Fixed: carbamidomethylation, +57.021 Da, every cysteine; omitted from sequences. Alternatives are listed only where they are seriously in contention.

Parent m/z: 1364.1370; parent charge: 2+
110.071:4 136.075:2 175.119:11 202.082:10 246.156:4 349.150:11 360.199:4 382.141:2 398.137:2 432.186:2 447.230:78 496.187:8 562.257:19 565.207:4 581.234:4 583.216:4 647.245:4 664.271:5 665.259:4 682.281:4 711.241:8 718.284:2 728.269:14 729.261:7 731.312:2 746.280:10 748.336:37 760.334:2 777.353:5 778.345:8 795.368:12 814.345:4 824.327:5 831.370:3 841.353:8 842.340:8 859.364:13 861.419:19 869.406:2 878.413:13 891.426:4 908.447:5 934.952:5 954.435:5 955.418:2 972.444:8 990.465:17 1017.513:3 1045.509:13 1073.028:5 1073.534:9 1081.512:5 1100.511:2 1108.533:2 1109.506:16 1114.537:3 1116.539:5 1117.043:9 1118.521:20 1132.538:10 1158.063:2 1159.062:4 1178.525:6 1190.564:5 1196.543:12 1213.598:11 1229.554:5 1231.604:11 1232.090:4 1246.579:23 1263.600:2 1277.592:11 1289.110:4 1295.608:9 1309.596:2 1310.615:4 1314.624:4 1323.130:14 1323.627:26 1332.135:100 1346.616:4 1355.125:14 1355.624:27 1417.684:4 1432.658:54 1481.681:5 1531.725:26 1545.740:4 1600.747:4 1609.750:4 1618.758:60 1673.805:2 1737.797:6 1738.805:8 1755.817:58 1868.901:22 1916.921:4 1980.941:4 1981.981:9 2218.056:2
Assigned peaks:
mz,ion
175.119,y1 +R
246.156,y2 +A
360.199,y3 +N
447.230,y4 +S
562.257,y5 +D
748.336,y6 +W
861.419,y7 +I
990.465,y8 +E
1118.521,y9 +Q
1246.579,y10 +Q
1432.658,y11 +W
1531.725,y12 +V
1618.758,y13 +S
1755.817,y14 +H
878.413,y14²⁺
1868.901,y15 +I
934.952,y15²⁺
1981.981,y16 +L
1073.028,y17²⁺ +Y
1116.539,y18²⁺ +S
1263.600,y20²⁺ +FM(+15.99)
202.082,b2 +SN
349.150,b3 +F
496.187,b4 +M(+15.99)
583.216,b5 +S
746.280,b6 +Y
859.364,b7 +L
972.444,b8 +I
1109.506,b9 +H
1196.543,b10 +S
1295.608,b11 +V
1481.681,b12 +W
1609.750,b13 +Q
1737.797,b14 +Q
869.406,b14²⁺
731.312,y6-NH3
1100.511,y9-H2O
1229.554,y10-NH3
1600.747,y13-H2O
1738.805,y14-NH3
432.186,b4-CH4SO
565.207,b5-H2O
682.281,b6-CH4SO
728.269,b6-H2O
729.261,b6-NH3
795.368,b7-CH4SO
841.353,b7-H2O
842.340,b7-NH3
908.447,b8-CH4SO
954.435,b8-H2O
955.418,b8-NH3
1045.509,b9-CH4SO
1132.538,b10-CH4SO
1178.525,b10-H2O
1231.604,b11-CH4SO
1277.592,b11-H2O
1417.684,b12-CH4SO
1545.740,b13-CH4SO
1673.805,b14-CH4SO
718.284,a6
831.370,a7
1081.512,a9
1332.135,p-CH4SO²⁺
1355.125,p-H2O²⁺
1355.624,p-NH3²⁺
382.141,int(FM(+15.99)S)
398.137,int(M(+15.99)SY)
110.071,H immonium
136.075,Y immonium
1073.534,y17²⁺ M+1
1117.043,y18²⁺ M+1
Suggested sequence: SNFM(+15.99)SYLIHSVWQQEIWDSNAR
Match confidence: 99%
Modified residues: oxidation on M4
Formula: C122H175N33O37S
Intensity explained: 86%
Cleavages seen: 20 of 21
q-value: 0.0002
Precursor neutral mass: 2726.259 Da
Order not fixed by the main ion series: S1-N2

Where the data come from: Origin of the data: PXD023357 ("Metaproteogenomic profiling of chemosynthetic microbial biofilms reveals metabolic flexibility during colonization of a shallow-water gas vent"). Experimental condition: organism: microbial mat metagenome (Epsilon- and Gammaproteobacteria); material: filamentous microbial biofilm; setting: shallow-water marine gas vent, about 3 m depth; extract: total protein, Laemmli buffer and urea, in-gel trypsin digest; method: label-free nanoLC-MS/MS, C18, Q Exactive HF, data-dependent acquisition. Enzyme: trypsin.